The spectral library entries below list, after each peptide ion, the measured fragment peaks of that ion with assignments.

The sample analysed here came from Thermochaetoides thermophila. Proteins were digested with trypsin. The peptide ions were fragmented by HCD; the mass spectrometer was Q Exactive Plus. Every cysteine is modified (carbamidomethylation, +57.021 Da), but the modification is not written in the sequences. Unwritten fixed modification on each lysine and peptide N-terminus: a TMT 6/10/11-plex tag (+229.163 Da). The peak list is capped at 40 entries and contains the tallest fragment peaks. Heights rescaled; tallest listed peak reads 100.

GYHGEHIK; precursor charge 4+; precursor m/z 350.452
110.071 100 immonium H
136.075 10 immonium Y
143.118 24
183.149 7
217.100 4
221.104 5
223.155 4
230.170 29 intact tag
248.180 6
259.196 5 a1+
278.165 5
280.162 17
287.191 27 b1+
294.160 13 b3++
294.189 18
294.818 16
296.135 4
306.119 7 internal HGE-H2O
313.712 7 y3++
322.670 10 b4++
324.129 12 internal HGE
373.194 5
376.275 87 y1+
387.192 8 b5++
422.259 28 a2+
441.724 7
446.271 8
450.254 35 b2+
455.721 5 b6++
473.328 16
489.359 24 y2+
490.318 8
530.349 16
543.324 22
547.340 7
559.318 5 a3+
587.314 8 b3+
644.335 10 b4+
745.383 13 a5+
773.377 20 b5+
Chance of being right: 99%

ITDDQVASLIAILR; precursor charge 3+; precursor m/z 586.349
173.128 3
173.469 3
175.119 8 y1+
254.150 2
271.176 3 y2-NH3+
288.202 3 y2+
298.212 2 internal LIA
337.681 4
343.253 7 b1+
346.194 2
376.275 3
385.243 3 internal ASLI
401.286 7 y3+
401.710 5
419.728 2
444.301 5 b2+
451.244 6
472.323 27 y4+
486.764 2
513.359 3
523.344 3
559.328 17 b3+
626.443 5
670.412 5
673.359 3
674.355 35 b4+
691.381 17
698.491 13 y6+
774.418 7 a5+
785.523 47 y7+
801.410 4
802.413 100 b5+
838.550 5 y8-H2O+
856.560 53 y8+
873.486 3 a6+
901.481 11 b6+
955.628 7 y9+
972.519 4 b7+
1041.540 13 b8-H2O+
1059.550 4 b8+
Chance of being right: 99%

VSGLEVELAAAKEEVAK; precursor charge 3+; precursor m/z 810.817
120.080 14
173.467 42
230.169 52 intact tag
248.180 12
329.237 19 b1+
376.274 25 y1+
386.213 14
447.312 15 y2+
465.749 10
546.379 12 y3+
581.364 11 y6++
616.884 12 y7++
652.403 18 y8++
675.422 12 y4+
715.415 25 b5+
744.462 12 y10++
804.468 26 y5+
804.817 17 p-H2O+++
813.994 22 b12++
824.461 42
858.517 16 y12++
873.476 11
878.514 12 b13++
895.496 14
896.505 15
929.484 34
943.032 17 b14++
943.532 38 b7+
992.573 13 b15++
1008.591 15
1028.090 11 b16++
1028.586 17 b16++ isotope
1042.575 20
1051.608 49 y16++
1056.611 13 b8+
1101.139 17
1128.656 19
1136.658 15
1137.160 100
1374.838 10 y9+
Chance of being right: 99%

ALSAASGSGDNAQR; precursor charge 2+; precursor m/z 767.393
173.469 12
175.119 33 y1+
230.169 45 intact tag
273.212 23 a1+
286.150 13 y2-NH3+
301.206 65 b1+
340.161 6
386.296 13 a2+
414.290 47 b2+
471.231 10 y4-NH3+
488.256 100 y4+
501.322 32 b3+
544.365 6 a4+
572.359 33 b4+
616.308 9
643.397 37 b5+
730.430 24 b6+
746.381 5
747.337 5 y7+
752.389 11
758.388 31 p-H2O++
758.886 35 p-NH3++
787.449 13 b7+
804.358 17 y8+
874.482 13 b8+
891.390 33 y9+
962.426 32 y10+
1033.464 28 y11+
1046.530 69 b10+
1120.495 67 y12+
1160.574 17 b11+
1231.612 14 b12+
1233.579 51 y13+
1304.614 25
1359.652 17
1361.641 6
1375.665 8
1376.655 68
1377.656 82
1378.661 90
Chance of being right: 99%